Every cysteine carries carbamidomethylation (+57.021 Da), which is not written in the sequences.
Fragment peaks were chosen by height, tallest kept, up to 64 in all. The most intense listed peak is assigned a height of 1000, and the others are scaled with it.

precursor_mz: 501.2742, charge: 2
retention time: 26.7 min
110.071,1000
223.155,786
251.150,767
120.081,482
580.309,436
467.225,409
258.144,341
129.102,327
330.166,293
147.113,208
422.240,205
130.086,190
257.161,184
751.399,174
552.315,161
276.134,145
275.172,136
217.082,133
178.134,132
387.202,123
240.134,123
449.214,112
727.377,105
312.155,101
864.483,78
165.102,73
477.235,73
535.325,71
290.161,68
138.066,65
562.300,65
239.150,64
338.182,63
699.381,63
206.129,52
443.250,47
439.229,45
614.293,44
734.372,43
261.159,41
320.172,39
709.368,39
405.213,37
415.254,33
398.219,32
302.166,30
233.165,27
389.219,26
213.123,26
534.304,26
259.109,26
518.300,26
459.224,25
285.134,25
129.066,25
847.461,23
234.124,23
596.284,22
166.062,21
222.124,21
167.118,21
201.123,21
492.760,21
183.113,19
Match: HLSEIFQK
How sure: 0.99
PTMs: none; Elemental formula: C46H72N12O13; Calculated mass: 1000.5342 Da; Mass error: -0.3 ppm; Measured neutral mass: 1000.534 Da; Residues the ladder does not order: none
Assigned peaks: 110.071 is Imm-H, 120.081 is Imm-F, 129.102 is y1-18, 130.086 is y1-17, 147.113 is y1, 183.113 is internal-LS-18, 201.123 is internal-LS, 217.082 is internal-SE, 223.155 is a2, 233.165 is internal-IF-28, 251.150 is b2, 257.161 is y2-18, 258.144 is y2-17, 261.159 is internal-IF, 275.172 is y2, 276.134 is internal-FQ, 312.155 is internal-LSE-18, 320.172 is b3-18, 330.166 is internal-LSE, 338.182 is b3, 389.219 is internal-IFQ, 405.213 is y3-17, 422.240 is y3, 439.229 is a4, 443.250 is internal-LSEI, 449.214 is b4-18, 467.225 is b4, 477.235 is internal-SEIF, 492.760 is precursor-17(2+), 518.300 is y4-17, 535.325 is y4, 552.315 is a5, 562.300 is b5-18, 580.309 is b5, 699.381 is a6, 709.368 is b6-18, 727.377 is b6, 734.372 is y6-17, 751.399 is y6, 847.461 is y7-17, 864.483 is y7

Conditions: How were the ions fragmented? By HCD. Origin: chemical peptide synthesis.